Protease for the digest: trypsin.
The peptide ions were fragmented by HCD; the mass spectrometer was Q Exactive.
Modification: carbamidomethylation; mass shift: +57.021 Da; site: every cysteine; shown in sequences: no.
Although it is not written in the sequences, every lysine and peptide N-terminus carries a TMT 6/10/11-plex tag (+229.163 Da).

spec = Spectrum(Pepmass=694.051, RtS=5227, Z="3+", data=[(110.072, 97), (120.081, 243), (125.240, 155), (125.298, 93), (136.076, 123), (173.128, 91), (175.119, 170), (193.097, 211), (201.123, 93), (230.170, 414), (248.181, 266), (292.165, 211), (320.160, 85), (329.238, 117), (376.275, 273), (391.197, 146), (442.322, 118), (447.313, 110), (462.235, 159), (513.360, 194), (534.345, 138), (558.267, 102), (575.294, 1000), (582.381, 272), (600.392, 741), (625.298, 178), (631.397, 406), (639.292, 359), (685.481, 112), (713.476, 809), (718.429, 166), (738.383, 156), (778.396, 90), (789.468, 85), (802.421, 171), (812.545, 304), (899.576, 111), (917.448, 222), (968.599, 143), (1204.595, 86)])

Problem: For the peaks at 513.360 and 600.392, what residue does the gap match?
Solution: The interval measures 87.032 and matches serine (S), residue mass 87.032.

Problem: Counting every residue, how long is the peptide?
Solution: Peptide length = 17 residues.

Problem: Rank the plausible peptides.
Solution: VLASIVSSLDNIPYGM(ox)R [near certain, 99%]

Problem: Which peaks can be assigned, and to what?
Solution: 136.076 immonium Y; 175.119 y1; 230.170 intact tag; 329.238 b1; 442.322 b2; 513.360 b3; 575.294 y5-64; 582.381 b4-18; 600.392 b4; 639.292 y5; 685.481 a5; 713.476 b5; 802.421 y7-64; 812.545 b6; 899.576 b7; 917.448 y8-64; 968.599 b8-18; 1204.595 y11-64

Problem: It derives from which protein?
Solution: IQ motif containing GTPase activating protein 2 (IQGAP2, A0A8C5AXI6), residues 1155 to 1171.

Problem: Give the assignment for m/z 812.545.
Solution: The ion b6 accounts for m/z 812.545: the first 6 residues (VLASIV), charge 1+.

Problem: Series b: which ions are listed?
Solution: b1, b2, b3, b4, b5, b6 and b7.

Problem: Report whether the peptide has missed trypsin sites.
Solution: It has none.